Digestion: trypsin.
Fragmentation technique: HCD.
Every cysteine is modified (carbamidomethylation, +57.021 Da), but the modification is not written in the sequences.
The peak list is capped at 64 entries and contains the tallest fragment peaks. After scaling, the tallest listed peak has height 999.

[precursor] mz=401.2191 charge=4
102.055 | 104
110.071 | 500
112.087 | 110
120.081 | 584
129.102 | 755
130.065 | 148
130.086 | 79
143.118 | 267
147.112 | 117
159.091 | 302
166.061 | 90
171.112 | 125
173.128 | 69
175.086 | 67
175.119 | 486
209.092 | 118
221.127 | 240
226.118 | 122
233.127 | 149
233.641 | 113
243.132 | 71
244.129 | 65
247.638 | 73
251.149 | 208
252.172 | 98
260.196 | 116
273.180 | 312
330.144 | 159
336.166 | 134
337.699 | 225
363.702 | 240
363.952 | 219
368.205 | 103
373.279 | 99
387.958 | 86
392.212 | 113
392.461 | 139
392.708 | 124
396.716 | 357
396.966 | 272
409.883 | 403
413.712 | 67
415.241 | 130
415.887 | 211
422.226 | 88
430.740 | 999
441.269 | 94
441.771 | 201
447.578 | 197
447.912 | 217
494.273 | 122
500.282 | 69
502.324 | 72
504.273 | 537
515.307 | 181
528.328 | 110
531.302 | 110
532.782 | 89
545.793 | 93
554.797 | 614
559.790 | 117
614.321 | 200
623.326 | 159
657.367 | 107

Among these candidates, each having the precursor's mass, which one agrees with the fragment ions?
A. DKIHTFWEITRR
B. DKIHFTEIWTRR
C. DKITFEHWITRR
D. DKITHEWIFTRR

A: DKIHTFWEITRR. Series b and y, matched ions: 11 for A, 8 for B, 5 for C and 5 for D.

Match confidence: 0.99
What each peak is: imm E 102.055, imm H 110.071, imm R-NH3 112.087, imm F 120.081, imm W 159.091, y1 175.119, b2-H2O 226.118, EI internal 243.132, b2 244.129, b4^2 247.638, IH internal 251.149, y4^2 273.180, y5^2 337.699, parent-H2O^4 396.716, parent-NH3^4 396.966, y3-NH3 415.241, y9^3 415.887, y6-NH3^2 422.226, y6^2 430.740, b4 494.273, EITR internal 500.282, y7^2 504.273, y4-NH3 528.328, y8-H2O^2 545.793, y8^2 554.797, y9-H2O^2 614.321, y9^2 623.326, y5-NH3 657.367